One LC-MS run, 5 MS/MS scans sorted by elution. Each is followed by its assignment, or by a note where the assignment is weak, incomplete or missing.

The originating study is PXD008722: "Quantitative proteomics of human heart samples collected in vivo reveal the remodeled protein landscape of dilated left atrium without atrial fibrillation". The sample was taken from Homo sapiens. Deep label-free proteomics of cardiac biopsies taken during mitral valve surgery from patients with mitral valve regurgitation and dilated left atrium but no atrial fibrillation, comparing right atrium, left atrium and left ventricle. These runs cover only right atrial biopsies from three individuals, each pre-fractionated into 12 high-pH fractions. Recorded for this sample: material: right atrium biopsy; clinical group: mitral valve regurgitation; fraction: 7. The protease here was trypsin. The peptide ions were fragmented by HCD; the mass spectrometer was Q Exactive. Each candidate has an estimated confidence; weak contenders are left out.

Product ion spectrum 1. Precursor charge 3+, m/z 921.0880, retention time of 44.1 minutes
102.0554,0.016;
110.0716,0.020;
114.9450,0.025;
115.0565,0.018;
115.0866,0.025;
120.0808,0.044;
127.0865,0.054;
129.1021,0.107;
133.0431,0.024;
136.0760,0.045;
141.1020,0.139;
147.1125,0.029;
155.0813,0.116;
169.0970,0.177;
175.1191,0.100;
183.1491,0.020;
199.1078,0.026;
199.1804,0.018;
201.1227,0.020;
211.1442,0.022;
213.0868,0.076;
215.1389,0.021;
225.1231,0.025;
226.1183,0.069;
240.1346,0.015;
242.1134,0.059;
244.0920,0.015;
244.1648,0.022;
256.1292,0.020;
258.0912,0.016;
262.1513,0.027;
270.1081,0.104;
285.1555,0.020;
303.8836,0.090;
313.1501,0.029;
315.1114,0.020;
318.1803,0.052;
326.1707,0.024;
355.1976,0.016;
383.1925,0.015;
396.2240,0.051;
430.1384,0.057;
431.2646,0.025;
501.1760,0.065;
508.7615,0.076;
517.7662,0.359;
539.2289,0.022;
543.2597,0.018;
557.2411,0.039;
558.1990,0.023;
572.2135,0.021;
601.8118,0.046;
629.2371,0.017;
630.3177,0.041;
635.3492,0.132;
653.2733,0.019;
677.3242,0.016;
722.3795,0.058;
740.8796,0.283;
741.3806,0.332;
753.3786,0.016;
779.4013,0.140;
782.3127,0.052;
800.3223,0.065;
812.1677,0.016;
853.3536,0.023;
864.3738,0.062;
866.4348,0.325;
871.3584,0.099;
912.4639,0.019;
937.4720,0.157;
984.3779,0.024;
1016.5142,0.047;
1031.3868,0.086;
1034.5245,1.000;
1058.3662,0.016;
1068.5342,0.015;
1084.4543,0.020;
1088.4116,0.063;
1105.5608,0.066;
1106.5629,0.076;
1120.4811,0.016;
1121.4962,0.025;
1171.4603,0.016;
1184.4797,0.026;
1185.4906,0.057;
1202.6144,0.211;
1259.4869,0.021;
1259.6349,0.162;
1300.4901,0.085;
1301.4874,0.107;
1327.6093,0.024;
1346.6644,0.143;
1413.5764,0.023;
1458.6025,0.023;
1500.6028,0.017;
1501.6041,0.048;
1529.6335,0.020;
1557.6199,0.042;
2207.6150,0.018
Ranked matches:
- ELGPC(cam)GGEAC(cam)GPDLSGPAPASGSPYLSR with an M+2 precursor [99%]
Assignments: 175.1191 = y1+, 262.1513 = y2+, 635.3492 = y5+, 318.1803 = y5++, 722.3795 = y6+, 779.4013 = y7+, 866.4348 = y8+, 937.4720 = y9+, 1034.5245 = y10+, 517.7662 = y10++, 1105.5608 = y11+, 1202.6144 = y12+, 601.8118 = y12++, 1259.6349 = y13+, 630.3177 = y13++, 1346.6644 = y14+, 557.2411 = b5+, 800.3223 = b8+, 871.3584 = b9+, 1031.3868 = b10+, 1088.4116 = b11+, 1300.4901 = b13+, 1413.5764 = b14+, 1500.6028 = b15+, 1557.6199 = b16+, 1016.5142 = y10-H2O+, 508.7615 = y10-H2O++, 225.1231 = b2-H2O+, 539.2289 = b5-H2O+, 653.2733 = b7-H2O+, 782.3127 = b8-H2O+, 853.3536 = b9-H2O+, 102.0554 = a1+, 215.1389 = a2+, 1529.6335 = a16+, 127.0865 = internal-GP-CO, 141.1020 = internal-PA-CO, 155.0813 = internal-GP, 169.0970 = internal-PA, 201.1227 = internal-LS, 213.0868 = internal-PD, 226.1183 = internal-GPA, 240.1346 = internal-APA, 242.1134 = internal-SGP, 244.0920 = internal-GGE, 256.1292 = internal-PAS, 258.0912 = internal-PC(cam), 270.1081 = internal-GPD, 313.1501 = internal-SGPA, 315.1114 = internal-GPC(cam), 326.1707 = internal-PDL, 355.1976 = internal-LSGP, 383.1925 = internal-GPDL, 430.1384 = internal-C(cam)GPD, 501.1760 = internal-PC(cam)GGE, 572.2135 = internal-PC(cam)GGEA, 133.0431 = imm C(cam), 136.0760 = imm Y, 1106.5629 = y11+ isotope, 1301.4874 = b13+ isotope, 1501.6041 = b15+ isotope

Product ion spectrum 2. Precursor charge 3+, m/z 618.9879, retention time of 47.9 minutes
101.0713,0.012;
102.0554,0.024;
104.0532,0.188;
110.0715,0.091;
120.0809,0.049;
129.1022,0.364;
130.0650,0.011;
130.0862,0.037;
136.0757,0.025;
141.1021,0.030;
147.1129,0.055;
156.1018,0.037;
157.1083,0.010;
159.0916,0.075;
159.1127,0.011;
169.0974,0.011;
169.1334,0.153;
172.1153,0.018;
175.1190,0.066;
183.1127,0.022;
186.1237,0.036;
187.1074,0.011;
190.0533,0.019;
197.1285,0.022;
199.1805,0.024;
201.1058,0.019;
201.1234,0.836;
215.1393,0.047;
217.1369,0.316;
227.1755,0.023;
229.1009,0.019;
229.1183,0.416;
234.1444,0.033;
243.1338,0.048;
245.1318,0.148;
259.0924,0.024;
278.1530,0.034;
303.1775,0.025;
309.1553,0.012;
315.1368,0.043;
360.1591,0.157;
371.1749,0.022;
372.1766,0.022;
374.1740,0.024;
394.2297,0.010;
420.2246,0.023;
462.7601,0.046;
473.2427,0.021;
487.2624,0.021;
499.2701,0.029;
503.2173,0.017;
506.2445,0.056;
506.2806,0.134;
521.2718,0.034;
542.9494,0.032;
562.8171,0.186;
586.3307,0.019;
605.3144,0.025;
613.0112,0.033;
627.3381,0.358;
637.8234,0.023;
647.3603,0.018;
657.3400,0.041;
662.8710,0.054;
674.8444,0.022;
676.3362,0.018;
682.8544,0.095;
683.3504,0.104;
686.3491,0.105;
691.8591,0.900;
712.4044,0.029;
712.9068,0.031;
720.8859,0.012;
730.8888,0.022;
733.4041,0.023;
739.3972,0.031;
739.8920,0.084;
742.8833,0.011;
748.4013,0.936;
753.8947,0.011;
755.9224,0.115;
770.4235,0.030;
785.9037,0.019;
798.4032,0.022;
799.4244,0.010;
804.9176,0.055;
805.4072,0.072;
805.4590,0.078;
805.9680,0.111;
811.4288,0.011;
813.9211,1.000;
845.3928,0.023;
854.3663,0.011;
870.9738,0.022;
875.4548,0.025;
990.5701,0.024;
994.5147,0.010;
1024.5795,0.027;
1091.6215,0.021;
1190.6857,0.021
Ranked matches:
- DIMLEELSHLSNR(me)GAR [85%]
- something unlisted [15%]
Assignments: 175.1190 = y1+, 303.1775 = y3+, 394.2297 = y7++, 462.7601 = y8++, 506.2806 = y9++, 562.8171 = y10++, 627.3381 = y11++, 691.8591 = y12++, 748.4013 = y13++, 499.2701 = y13+++, 813.9211 = y14++, 542.9494 = y14+++, 229.1183 = b2+, 360.1591 = b3+, 473.2427 = b4+, 805.4072 = b14++, 157.1083 = y1-H2O+, 657.3400 = y6-NH3+, 770.4235 = y7-NH3+, 994.5147 = y9-NH3+, 682.8544 = y12-H2O++, 683.3504 = y12-NH3++, 739.3972 = y13-H2O++, 739.8920 = y13-NH3++, 804.9176 = y14-H2O++, 201.1234 = a2+, 215.1393 = internal-LE-CO, 217.1369 = internal-IM-CO, 243.1338 = internal-LE, 245.1318 = internal-IM, 259.0924 = internal-EE, 372.1766 = internal-LEE, 374.1740 = internal-MLE, 503.2173 = internal-MLEE, 102.0554 = imm E, 104.0532 = imm M, 110.0715 = imm H

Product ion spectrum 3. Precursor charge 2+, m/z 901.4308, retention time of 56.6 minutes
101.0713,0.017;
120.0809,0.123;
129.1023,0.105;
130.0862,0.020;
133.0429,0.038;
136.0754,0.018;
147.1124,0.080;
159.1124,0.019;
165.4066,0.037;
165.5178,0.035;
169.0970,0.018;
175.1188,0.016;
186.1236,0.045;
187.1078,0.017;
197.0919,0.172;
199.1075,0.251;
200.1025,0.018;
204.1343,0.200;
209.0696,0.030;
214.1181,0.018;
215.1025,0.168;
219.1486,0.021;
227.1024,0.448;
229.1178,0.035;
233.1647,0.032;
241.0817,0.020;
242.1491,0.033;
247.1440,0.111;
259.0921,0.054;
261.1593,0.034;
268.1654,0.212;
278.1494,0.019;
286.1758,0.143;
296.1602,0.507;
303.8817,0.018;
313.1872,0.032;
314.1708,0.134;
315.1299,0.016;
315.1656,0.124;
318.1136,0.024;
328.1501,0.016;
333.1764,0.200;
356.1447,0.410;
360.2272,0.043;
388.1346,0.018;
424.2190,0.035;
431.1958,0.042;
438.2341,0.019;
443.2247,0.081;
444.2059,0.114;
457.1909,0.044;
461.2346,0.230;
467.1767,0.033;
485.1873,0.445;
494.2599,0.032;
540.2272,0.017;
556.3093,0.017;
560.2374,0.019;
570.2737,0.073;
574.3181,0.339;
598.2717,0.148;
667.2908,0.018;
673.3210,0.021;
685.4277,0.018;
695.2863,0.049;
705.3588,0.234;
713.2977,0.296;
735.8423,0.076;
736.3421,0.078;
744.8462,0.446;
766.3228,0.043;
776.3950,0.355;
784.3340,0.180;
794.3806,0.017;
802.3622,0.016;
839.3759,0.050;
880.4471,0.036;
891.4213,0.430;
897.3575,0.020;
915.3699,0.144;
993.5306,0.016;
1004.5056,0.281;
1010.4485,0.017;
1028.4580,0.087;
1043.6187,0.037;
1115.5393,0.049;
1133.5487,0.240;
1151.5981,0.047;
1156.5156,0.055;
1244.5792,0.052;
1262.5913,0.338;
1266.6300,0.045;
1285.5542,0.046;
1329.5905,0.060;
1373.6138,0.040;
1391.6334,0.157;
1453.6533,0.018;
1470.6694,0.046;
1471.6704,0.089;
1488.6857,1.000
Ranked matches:
- (fo)-VSVPEEELDAMLQEGK [55%]
- VS(fo)VPEEELDAMLQEGK [35%]
- something unlisted [10%]
Same sequence; the site is what is uncertain.
Assignments, taking the likeliest candidate: 147.1124 = y1+, 204.1343 = y2+, 333.1764 = y3+, 461.2346 = y4+, 574.3181 = y5+, 705.3588 = y6+, 776.3950 = y7+, 891.4213 = y8+, 1004.5056 = y9+, 1133.5487 = y10+, 1262.5913 = y11+, 1391.6334 = y12+, 1488.6857 = y13+, 744.8462 = y13++, 794.3806 = y14++, 215.1025 = b2+, 314.1708 = b3+, 129.1023 = y1-H2O+, 130.0862 = y1-NH3+, 186.1236 = y2-H2O+, 315.1656 = y3-H2O+, 443.2247 = y4-H2O+, 444.2059 = y4-NH3+, 556.3093 = y5-H2O+, 1115.5393 = y10-H2O+, 1244.5792 = y11-H2O+, 1373.6138 = y12-H2O+, 1470.6694 = y13-H2O+, 1471.6704 = y13-NH3+, 735.8423 = y13-H2O++, 197.0919 = b2-H2O+, 296.1602 = b3-H2O+, 187.1078 = a2+, 286.1758 = a3+, 199.1075 = internal-PE-CO, 227.1024 = internal-PE, 229.1178 = internal-LD, 241.0817 = internal-EE-H2O, 242.1491 = internal-LQ, 259.0921 = internal-EE, 315.1299 = internal-QEG, 318.1136 = internal-DAM, 356.1447 = internal-PEE, 388.1346 = internal-EEE, 431.1958 = internal-LDAM, 485.1873 = internal-PEEE, 598.2717 = internal-PEEEL, 713.2977 = internal-PEEELD, 101.0713 = imm Q, 736.3421 = y13-H2O++ isotope

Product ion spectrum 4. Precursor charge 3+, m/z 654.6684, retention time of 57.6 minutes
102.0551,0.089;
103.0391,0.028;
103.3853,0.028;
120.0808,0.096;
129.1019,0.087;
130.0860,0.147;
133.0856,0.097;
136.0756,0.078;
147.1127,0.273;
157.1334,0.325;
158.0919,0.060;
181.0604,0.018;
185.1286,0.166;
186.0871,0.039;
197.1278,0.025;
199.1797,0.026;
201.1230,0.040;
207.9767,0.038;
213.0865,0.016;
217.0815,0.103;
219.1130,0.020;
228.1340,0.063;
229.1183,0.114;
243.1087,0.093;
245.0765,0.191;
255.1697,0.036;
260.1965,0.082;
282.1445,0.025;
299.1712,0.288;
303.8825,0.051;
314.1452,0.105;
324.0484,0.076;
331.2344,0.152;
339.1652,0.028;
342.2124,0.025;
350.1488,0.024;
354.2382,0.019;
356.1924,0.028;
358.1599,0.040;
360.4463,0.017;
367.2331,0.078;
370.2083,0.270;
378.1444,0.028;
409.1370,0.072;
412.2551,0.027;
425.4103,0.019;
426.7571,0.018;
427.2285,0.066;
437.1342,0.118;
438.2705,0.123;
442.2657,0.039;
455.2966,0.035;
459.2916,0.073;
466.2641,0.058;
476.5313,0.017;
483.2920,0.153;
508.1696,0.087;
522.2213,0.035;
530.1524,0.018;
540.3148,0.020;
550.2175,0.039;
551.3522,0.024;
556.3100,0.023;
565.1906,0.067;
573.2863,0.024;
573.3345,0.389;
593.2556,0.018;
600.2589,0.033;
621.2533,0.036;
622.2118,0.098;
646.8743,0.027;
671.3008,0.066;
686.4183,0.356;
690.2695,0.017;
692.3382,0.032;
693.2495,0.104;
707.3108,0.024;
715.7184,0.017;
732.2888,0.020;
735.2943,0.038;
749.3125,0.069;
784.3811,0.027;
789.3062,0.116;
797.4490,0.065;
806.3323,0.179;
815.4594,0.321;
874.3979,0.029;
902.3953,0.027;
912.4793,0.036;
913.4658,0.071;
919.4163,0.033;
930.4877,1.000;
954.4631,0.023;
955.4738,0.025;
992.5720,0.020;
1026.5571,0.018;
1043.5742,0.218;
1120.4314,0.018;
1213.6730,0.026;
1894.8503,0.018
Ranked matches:
- ALNALC(triox)DGLIDELNQALK [85%]
- something unlisted [15%]
Assignments: 147.1127 = y1+, 260.1965 = y2+, 331.2344 = y3+, 459.2916 = y4+, 573.3345 = y5+, 686.4183 = y6+, 815.4594 = y7+, 930.4877 = y8+, 1043.5742 = y9+, 1213.6730 = y11+, 185.1286 = b2+, 299.1712 = b3+, 370.2083 = b4+, 483.2920 = b5+, 749.3125 = b7+, 806.3323 = b8+, 919.4163 = b9+, 129.1019 = y1-H2O+, 130.0860 = y1-NH3+, 442.2657 = y4-NH3+, 556.3100 = y5-NH3+, 797.4490 = y7-H2O+, 912.4793 = y8-H2O+, 913.4658 = y8-NH3+, 282.1445 = b3-NH3+, 466.2641 = b5-NH3+, 732.2888 = b7-NH3+, 789.3062 = b8-NH3+, 902.3953 = b9-NH3+, 157.1334 = a2+, 342.2124 = a4+, 455.2966 = a5+, 158.0919 = internal-NA-CO, 186.0871 = internal-NA, 201.1230 = internal-ID-CO, 217.0815 = internal-DE-CO, 228.1340 = internal-LN, 229.1183 = internal-ID, 243.1087 = internal-NQ, 245.0765 = internal-DE, 314.1452 = internal-NQA, 324.0484 = internal-C(triox)DG, 356.1924 = internal-LNQ, 358.1599 = internal-IDE, 412.2551 = internal-LNAL, 427.2285 = internal-LNQA, 437.1342 = internal-LC(triox)DG, 102.0551 = imm E

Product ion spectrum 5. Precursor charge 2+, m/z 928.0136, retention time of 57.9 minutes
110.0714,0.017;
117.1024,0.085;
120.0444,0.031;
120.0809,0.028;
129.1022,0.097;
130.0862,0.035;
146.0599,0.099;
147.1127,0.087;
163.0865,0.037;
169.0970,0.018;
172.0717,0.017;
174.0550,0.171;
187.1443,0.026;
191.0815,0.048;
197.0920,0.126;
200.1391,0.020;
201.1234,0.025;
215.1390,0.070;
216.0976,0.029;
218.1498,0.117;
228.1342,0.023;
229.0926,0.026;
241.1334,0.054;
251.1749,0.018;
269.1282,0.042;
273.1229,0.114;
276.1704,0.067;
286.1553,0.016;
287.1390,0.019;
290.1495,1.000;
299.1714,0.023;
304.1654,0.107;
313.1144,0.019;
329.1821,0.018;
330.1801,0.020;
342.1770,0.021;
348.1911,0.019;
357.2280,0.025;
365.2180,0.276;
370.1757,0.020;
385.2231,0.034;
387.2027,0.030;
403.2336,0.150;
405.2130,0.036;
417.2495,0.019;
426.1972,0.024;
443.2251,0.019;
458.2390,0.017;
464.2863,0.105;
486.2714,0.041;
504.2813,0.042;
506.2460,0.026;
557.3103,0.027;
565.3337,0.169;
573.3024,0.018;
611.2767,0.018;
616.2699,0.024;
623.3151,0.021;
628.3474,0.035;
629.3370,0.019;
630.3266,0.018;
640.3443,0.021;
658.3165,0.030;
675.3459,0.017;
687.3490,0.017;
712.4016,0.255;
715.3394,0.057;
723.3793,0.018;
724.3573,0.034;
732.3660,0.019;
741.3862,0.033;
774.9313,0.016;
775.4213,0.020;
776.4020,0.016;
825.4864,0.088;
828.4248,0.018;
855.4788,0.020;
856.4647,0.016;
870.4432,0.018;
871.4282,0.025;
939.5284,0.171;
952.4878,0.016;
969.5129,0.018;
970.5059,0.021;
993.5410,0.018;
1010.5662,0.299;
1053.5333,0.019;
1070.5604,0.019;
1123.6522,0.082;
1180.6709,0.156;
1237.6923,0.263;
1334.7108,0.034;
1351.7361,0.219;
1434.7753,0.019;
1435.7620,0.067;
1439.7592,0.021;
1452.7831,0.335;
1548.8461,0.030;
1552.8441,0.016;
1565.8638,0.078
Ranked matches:
- VW(kyn)ITNGGLANIFTVFAK [80%]
- W(kyn)VITNGGLANIFTVFAK [5%]
These differ by one swap of neighbours.
Assignments, taking the likeliest candidate: 147.1127 = y1+, 218.1498 = y2+, 365.2180 = y3+, 464.2863 = y4+, 565.3337 = y5+, 712.4016 = y6+, 825.4864 = y7+, 939.5284 = y8+, 1010.5662 = y9+, 1123.6522 = y10+, 1180.6709 = y11+, 1237.6923 = y12+, 1351.7361 = y13+, 1452.7831 = y14+, 1565.8638 = y15+, 290.1495 = b2+, 403.2336 = b3+, 504.2813 = b4+, 675.3459 = b6+, 732.3660 = b7+, 129.1022 = y1-H2O+, 130.0862 = y1-NH3+, 200.1391 = y2-H2O+, 201.1234 = y2-NH3+, 348.1911 = y3-NH3+, 993.5410 = y9-NH3+, 1334.7108 = y13-NH3+, 1434.7753 = y14-H2O+, 1435.7620 = y14-NH3+, 1548.8461 = y15-NH3+, 774.9313 = y15-NH3++, 385.2231 = b3-H2O+, 486.2714 = b4-H2O+, 658.3165 = b6-NH3+, 715.3394 = b7-NH3+, 828.4248 = b8-NH3+, 172.0717 = internal-NG, 187.1443 = internal-IT-CO, 215.1390 = internal-IT, 216.0976 = internal-TN, 228.1342 = internal-NI, 229.0926 = internal-NGG, 276.1704 = internal-W(kyn)I-CO, 299.1714 = internal-LAN, 304.1654 = internal-W(kyn)I, 329.1821 = internal-ITN, 342.1770 = internal-NGGL, 387.2027 = internal-W(kyn)IT-H2O, 405.2130 = internal-W(kyn)IT, 120.0809 = imm F